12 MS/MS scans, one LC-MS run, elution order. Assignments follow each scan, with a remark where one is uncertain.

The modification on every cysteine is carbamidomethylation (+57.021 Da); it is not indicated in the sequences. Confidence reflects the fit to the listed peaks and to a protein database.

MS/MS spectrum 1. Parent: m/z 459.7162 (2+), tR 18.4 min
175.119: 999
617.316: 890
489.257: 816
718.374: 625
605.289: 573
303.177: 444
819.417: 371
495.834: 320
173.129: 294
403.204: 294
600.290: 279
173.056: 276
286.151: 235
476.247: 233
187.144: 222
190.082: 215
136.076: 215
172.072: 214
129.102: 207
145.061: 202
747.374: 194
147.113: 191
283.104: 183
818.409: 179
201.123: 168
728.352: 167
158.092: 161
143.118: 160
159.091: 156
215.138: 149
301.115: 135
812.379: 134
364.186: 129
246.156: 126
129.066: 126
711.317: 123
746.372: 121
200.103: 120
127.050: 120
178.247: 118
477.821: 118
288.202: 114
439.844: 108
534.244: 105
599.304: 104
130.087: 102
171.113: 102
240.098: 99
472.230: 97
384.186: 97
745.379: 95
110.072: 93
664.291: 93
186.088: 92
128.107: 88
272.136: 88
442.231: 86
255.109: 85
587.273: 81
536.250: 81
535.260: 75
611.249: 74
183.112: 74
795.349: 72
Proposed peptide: DGQQWQR with an M+1 precursor - confident, 99%
Calculated mass: 916.4151 Da | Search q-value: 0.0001
Marked peaks: y1 at 175.12 | y2 at 303.18 | y3 at 489.26 | y4 at 617.32 | y5 at 745.38 | b2 at 173.06 | b3 at 301.12 | y1-NH3 at 158.09 | y2-NH3 at 286.15 | y3-NH3 at 472.23 | y4-H2O at 599.30 | y4-NH3 at 600.29 | y5-NH3 at 728.35 | b3-H2O at 283.10 | a2 at 145.06 | Imm-W at 159.09

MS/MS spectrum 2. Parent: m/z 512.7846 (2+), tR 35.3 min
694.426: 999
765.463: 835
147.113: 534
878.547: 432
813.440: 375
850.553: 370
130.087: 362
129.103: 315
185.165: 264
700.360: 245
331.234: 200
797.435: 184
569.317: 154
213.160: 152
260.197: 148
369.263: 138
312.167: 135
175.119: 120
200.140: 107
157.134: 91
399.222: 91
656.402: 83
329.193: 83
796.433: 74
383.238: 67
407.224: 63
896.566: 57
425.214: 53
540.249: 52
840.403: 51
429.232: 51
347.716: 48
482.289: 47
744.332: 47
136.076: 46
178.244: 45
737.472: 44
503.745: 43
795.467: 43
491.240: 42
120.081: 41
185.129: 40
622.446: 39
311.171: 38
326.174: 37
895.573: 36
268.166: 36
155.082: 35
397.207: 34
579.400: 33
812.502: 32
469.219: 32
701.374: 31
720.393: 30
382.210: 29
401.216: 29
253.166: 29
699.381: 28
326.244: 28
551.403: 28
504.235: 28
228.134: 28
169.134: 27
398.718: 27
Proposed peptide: NLPGLQPER with an M+1 precursor - leaning, 70% / something else - doubtful, 30%
Marked peaks: y1 at 175.12 | y3 at 401.22 | y6 at 699.38 | y7 at 796.43 | y7++ at 398.72 | b2 at 228.13 | b4 at 382.21 | a2 at 200.14 | y7++ iso1 at 399.22 | y7 iso1 at 797.44

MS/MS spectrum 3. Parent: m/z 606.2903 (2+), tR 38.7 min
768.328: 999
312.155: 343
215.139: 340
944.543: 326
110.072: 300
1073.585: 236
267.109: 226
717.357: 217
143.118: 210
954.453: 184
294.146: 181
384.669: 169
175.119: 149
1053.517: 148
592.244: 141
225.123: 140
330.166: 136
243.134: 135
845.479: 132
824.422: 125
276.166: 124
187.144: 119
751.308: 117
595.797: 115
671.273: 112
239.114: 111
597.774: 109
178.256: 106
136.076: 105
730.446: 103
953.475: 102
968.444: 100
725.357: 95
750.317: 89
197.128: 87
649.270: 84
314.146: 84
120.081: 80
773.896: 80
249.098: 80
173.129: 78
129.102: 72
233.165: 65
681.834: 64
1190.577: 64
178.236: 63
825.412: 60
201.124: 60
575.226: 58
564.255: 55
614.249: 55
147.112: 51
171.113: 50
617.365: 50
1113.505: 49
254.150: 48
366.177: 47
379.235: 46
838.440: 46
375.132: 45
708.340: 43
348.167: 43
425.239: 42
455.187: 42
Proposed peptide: ELSLPGGENHGT with an M+1 precursor - confident, 99%
Calculated mass: 1209.5626 Da | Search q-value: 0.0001
Marked peaks: y3 at 314.15 | y6 at 614.25 | y7 at 671.27 | y8 at 768.33 | y8++ at 384.67 | y10 at 968.44 | b2 at 243.13 | b3 at 330.17 | y8-H2O at 750.32 | b2-H2O at 225.12 | b3-H2O at 312.16 | b4-H2O at 425.24 | a2 at 215.14 | internal PGGEN at 455.19 | internal PGGENH at 592.24 | Imm-H at 110.07

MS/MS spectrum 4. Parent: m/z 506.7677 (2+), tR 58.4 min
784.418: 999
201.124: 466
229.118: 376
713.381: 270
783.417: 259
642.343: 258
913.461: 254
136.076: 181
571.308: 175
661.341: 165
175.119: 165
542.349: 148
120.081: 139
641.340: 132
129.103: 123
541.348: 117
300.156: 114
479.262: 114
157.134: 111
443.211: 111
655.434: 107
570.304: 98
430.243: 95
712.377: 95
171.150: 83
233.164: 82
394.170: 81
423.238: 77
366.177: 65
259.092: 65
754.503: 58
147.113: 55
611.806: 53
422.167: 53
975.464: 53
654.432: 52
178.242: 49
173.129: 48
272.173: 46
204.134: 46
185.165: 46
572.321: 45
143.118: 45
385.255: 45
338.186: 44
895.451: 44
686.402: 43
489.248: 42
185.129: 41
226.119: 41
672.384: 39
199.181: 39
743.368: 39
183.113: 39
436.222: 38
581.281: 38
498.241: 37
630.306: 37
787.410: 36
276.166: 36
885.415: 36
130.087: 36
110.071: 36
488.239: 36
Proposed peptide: VEAAAFFTR with an M+1 precursor - confident, 99%
Calculated mass: 1010.5185 Da | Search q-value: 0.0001
Marked peaks: y1 at 175.12 | y2 at 276.17 | y3 at 423.24 | y4 at 570.30 | y5 at 641.34 | y6 at 712.38 | y7 at 783.42 | b2 at 229.12 | b3 at 300.16 | a2 at 201.12 | Imm-F at 120.08 | y4 iso1 at 571.31 | y5 iso1 at 642.34 | y6 iso1 at 713.38 | y7 iso1 at 784.42

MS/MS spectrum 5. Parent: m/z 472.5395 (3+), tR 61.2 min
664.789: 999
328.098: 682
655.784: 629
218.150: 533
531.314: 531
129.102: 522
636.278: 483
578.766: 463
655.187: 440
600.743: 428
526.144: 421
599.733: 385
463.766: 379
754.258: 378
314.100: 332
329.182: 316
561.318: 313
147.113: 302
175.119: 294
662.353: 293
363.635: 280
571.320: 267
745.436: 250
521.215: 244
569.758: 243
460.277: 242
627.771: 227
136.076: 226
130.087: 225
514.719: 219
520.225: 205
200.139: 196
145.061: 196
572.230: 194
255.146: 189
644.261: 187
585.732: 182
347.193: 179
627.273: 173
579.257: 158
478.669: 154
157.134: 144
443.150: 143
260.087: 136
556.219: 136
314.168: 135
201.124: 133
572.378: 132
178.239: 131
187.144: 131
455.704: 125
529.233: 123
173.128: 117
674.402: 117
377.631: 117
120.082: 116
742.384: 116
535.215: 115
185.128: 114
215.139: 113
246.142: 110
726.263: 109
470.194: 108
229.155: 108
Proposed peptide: SGDVEEVMAIEAK, carrying a calcium ion in place of two protons (+37.947 Da) at an undetermined site - fairly confident, 90%
Marked peaks: y1 at 147.11 | y2 at 218.15 | y3 at 347.19 | y4 at 460.28 | y5 at 531.31 | y6 at 662.35 | y9++ at 529.23 | y10++ at 578.77 | y11++ at 636.28 | y12++ at 664.79 | b2 at 145.06 | b3 at 260.09 | b5 at 526.14 | b6 at 655.19 | b7 at 754.26 | y1-H2O at 129.10 | y1-NH3 at 130.09 | y2-H2O at 200.14 | y2-NH3 at 201.12 | y3-H2O at 329.18 | y9-H2O++ at 520.23 | y10-H2O++ at 569.76 | y11-H2O++ at 627.27 | y11-NH3++ at 627.77 | y12-H2O++ at 655.78 | a7 at 726.26 | internal AI-CO at 157.13 | internal AI at 185.13

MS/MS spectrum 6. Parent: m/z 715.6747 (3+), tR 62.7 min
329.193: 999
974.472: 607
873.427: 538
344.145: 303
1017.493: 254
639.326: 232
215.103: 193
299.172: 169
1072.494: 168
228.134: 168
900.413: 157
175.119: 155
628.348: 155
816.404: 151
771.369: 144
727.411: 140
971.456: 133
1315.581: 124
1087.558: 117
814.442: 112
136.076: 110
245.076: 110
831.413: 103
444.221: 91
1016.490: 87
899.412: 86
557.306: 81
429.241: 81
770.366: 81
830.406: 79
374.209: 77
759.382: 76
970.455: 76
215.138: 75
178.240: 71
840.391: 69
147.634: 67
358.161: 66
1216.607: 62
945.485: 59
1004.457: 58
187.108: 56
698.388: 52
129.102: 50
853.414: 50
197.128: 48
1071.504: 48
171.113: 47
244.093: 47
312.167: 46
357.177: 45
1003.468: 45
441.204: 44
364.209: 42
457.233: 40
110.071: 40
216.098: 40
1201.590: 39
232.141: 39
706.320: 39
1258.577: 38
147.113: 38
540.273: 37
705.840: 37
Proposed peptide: VHSISAEEMNTMSPAAALER with an M+1 precursor - tentative, 60% / VHSISAEEMN[+0.9840]TMSPAAALER - doubtful, 10% / something else - doubtful, 30%
The 1 Da shift has two readings: isotope or deamidation.
Marked peaks for the first candidate: y1 at 175.12 | y7 at 727.41 | y7++ at 364.21 | y8 at 814.44 | y9 at 945.49 | b8 at 853.41 | Imm-H at 110.07

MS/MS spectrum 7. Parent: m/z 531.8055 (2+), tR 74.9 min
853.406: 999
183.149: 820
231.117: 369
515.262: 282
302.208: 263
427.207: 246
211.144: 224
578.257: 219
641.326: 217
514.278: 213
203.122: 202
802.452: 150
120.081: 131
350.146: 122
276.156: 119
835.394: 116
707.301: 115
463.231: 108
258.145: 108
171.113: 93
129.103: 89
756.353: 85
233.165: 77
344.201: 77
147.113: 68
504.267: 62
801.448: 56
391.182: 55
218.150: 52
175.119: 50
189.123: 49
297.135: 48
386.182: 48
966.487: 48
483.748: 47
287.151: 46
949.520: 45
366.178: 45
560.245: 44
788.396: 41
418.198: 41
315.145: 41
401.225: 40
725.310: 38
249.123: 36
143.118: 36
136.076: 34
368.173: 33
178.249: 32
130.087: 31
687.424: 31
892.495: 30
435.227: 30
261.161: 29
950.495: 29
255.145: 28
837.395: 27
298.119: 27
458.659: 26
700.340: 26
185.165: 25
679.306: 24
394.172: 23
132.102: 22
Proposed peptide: no confident match

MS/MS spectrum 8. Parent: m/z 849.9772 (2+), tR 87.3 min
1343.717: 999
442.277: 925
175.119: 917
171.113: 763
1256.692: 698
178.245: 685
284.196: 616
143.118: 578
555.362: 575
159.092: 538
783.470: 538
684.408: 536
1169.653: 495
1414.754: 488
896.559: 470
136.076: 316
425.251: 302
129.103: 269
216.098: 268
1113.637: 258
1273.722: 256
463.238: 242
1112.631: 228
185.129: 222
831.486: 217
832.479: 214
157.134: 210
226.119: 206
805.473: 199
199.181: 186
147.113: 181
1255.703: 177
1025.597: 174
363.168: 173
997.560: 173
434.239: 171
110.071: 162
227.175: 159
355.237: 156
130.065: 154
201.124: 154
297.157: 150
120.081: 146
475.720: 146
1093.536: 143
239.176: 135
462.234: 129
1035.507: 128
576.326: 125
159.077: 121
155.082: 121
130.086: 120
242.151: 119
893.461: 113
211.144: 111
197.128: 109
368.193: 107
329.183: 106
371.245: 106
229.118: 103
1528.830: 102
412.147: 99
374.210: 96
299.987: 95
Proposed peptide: AVLASSGSELVELPGLR with an M+1 precursor - confident, 99%
Calculated mass: 1696.9359 Da | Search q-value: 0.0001
Marked peaks: y1 at 175.12 | y4 at 442.28 | y5 at 555.36 | y6 at 684.41 | y7 at 783.47 | y8 at 896.56 | y9 at 1025.60 | y10 at 1112.63 | y11 at 1169.65 | y13 at 1343.72 | y14 at 1414.75 | b2 at 171.11 | b3 at 284.20 | b4 at 355.24 | y4-NH3 at 425.25 | y11-H2O++ at 576.33 | a2 at 143.12 | internal PG at 155.08 | internal LA-CO at 157.13 | internal AS at 159.08 | internal LA at 185.13 | internal VE-CO at 201.12 | internal LP at 211.14 | internal VE at 229.12 | y10 iso1 at 1113.64

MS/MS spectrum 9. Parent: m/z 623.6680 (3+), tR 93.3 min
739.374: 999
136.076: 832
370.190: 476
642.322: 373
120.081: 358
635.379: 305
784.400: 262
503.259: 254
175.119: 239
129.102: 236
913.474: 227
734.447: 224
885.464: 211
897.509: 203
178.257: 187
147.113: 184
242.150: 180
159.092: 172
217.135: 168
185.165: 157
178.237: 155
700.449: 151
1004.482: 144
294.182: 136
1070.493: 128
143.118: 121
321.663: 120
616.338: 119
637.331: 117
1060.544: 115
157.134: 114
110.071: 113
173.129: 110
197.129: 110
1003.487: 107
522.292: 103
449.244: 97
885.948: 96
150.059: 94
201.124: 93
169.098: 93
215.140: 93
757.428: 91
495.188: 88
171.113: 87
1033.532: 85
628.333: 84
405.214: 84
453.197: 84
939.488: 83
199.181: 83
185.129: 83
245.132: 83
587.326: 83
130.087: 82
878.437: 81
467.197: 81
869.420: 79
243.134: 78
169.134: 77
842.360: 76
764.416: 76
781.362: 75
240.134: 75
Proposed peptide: ALNNLMASLSLPPSEGPR with an M+2 precursor - leaning, 75% / something else - doubtful, 25%
Marked peaks: y1 at 175.12 | y6 at 642.32 | y6++ at 321.66 | y7 at 739.37 | y7++ at 370.19 | y9 at 939.49 | b2 at 185.13 | a2 at 157.13

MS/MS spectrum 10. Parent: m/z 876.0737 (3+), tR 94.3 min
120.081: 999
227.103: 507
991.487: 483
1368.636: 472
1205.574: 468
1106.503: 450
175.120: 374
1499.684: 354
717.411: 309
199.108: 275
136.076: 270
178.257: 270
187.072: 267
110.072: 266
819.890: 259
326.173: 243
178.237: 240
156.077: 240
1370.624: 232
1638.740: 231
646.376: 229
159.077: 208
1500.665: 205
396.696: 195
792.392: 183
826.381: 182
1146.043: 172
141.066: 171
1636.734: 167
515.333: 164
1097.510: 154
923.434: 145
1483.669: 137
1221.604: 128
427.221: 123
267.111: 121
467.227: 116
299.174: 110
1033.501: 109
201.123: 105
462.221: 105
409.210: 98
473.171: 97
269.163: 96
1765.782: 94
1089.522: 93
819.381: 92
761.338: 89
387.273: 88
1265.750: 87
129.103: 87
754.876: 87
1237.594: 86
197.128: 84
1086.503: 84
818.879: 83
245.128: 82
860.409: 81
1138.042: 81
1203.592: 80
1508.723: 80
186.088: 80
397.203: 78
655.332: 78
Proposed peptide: GEFPEVTVEHMYVDNCAMQLVR with an M+2 precursor - confident, 99%
Calculated mass: 2623.1869 Da | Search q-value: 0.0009
Marked peaks: y1 at 175.12 | y3 at 387.27 | y4 at 515.33 | y5 at 646.38 | y6 at 717.41 | y8 at 991.49 | y9 at 1106.50 | y10 at 1205.57 | y11 at 1368.64 | y12 at 1499.68 | y13 at 1636.73 | y13++ at 818.88 | y14 at 1765.78 | y18++ at 1097.51 | y19++ at 1146.04 | b2 at 187.07 | y7-NH3 at 860.41 | b13-H2O at 1500.67 | a2 at 159.08 | internal PE-CO at 199.11 | internal VT at 201.12 | internal PE at 227.10 | internal FP at 245.13 | internal EH at 267.11 | internal PEV at 326.17 | internal PEVT at 427.22 | internal TVEH at 467.23 | internal PEVTVE at 655.33 | Imm-H at 110.07 | Imm-F at 120.08 | Imm-Y at 136.08 | y13++ iso1 at 819.38 | y13++ iso2 at 819.89

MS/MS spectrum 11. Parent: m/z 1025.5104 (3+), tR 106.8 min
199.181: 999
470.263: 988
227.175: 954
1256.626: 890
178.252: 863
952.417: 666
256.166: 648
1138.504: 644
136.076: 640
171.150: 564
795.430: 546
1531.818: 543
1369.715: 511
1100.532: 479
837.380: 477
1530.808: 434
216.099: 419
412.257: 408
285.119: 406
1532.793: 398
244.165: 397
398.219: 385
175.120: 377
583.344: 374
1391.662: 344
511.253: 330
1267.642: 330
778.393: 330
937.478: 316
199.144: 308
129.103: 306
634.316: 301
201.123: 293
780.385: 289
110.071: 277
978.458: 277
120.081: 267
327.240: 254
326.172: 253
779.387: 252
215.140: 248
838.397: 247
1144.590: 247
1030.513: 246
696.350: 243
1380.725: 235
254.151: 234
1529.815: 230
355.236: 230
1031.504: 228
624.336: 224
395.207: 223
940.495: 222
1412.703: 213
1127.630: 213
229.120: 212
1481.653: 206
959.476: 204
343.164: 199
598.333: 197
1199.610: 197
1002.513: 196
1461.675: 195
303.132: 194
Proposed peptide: LFHISPETNLDLLVDNLWDGQQEGYR with an M+2 precursor - leaning, 80% / LFHISPETNLDLLVDN[+0.9840]LWDGQQEGYR with an M+1 precursor - doubtful, 10%
The 1 Da shift has two readings: isotope or deamidation.
Marked peaks for the first candidate: y1 at 175.12 | y3 at 395.21 | y7 at 837.38 | y8 at 952.42 | y9 at 1138.50 | b3 at 398.22 | b5 at 598.33 | b11 at 1267.64 | b11++ at 634.32 | b12 at 1380.73 | y14-NH3++ at 838.40 | b9-H2O++ at 511.25 | internal NLD at 343.16 | Imm-H at 110.07 | Imm-F at 120.08 | Imm-Y at 136.08

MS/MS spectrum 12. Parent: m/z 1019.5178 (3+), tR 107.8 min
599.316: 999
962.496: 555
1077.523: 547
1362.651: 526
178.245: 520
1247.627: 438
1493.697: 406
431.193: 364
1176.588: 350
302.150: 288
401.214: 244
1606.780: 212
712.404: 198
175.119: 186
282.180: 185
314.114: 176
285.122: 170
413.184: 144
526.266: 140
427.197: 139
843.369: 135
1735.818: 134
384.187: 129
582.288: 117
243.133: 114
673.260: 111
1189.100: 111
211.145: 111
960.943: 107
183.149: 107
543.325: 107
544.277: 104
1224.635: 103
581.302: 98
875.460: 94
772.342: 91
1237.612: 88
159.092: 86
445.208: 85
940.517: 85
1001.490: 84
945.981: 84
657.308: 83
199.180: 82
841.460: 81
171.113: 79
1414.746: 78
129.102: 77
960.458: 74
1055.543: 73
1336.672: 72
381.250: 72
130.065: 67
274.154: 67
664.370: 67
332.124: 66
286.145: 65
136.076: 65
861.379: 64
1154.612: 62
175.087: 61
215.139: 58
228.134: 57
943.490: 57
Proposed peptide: LGVDGLGGAPHLSPGMQQWVDYIFELAGK with an M+1 precursor - tentative, 55% / something else - tentative, 45%
Marked peaks: y6 at 664.37 | y8 at 940.52 | y9 at 1055.54 | y10 at 1154.61 | b2 at 171.11 | y1-H2O at 129.10 | Imm-Y at 136.08 | Imm-W at 159.09

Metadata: The origin of the sample is Moorella thermoacetica ATCC 39073. Sample details: strain: ATCC 39073. The digest was prepared with trypsin. Data were collected with HCD fragmentation on Orbitrap Fusion Lumos.